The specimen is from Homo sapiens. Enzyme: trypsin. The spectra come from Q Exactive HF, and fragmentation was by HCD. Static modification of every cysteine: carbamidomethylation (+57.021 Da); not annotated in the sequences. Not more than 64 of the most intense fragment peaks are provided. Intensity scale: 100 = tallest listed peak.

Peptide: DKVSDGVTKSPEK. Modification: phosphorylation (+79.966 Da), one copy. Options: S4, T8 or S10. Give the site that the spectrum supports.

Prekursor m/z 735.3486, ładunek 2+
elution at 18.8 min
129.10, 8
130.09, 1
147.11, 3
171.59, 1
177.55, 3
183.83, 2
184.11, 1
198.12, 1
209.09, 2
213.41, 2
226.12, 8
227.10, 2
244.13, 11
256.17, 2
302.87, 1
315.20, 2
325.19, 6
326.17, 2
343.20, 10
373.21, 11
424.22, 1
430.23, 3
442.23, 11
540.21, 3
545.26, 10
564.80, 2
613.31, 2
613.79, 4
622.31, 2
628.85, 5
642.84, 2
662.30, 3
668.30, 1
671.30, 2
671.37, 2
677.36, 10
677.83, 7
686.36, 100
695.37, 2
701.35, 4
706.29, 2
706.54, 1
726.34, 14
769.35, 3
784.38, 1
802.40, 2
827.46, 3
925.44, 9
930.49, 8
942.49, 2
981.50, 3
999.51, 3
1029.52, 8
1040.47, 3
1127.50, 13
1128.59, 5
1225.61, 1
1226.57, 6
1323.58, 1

The modification sits at S10, so the peptide is DKVSDGVTKS[Phospho]PEK. There is a fit between y_4+ at 540.21, b_8+ at 802.40 and b_9+ at 930.49 and S10, and none between y_4+ at 540.21, b_8+ at 802.40 and b_9+ at 930.49 and T8. A fit to b_5+ at 545.26, y_8+ at 925.44 and b_9+ at 930.49 is obtained with S10 and not with S4.

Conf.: 0.99
Identified fragments: y_1+ at 147.11; y_3+ at 373.21; y_4+ at 540.21; y_5+ at 668.30; y_6+ at 769.35; y_8+ at 925.44; y_9+ at 1040.47; y_10+ at 1127.50; y_11+ at 1226.57; y_11++ at 613.79; y_12++ at 677.83; b_2+ at 244.13; b_3+ at 343.20; b_4+ at 430.23; b_5+ at 545.26; b_7+ at 701.35; b_8+ at 802.40; b_9+ at 930.49; b_12+ at 1323.58; b_12++ at 662.30; y_1-H2O+ at 129.10; y_1-NH3+ at 130.09; y_4-H3PO4+ at 442.23; y_6-H3PO4+ at 671.37; y_8-H3PO4+ at 827.46; y_9-H3PO4+ at 942.49; y_10-H3PO4+ at 1029.52; y_11-H3PO4+ at 1128.59; y_11-H3PO4++ at 564.80; y_12-H3PO4++ at 628.85; b_2-H2O+ at 226.12; b_2-NH3+ at 227.10; b_3-H2O+ at 325.19; b_3-NH3+ at 326.17; b_8-H2O+ at 784.38; b_10-H3PO4+ at 999.51; b_12-H3PO4+ at 1225.61; b_12-H3PO4++ at 613.31; a_3+ at 315.20; precursor-H3PO4++ at 686.36; precursor-H2O++ at 726.34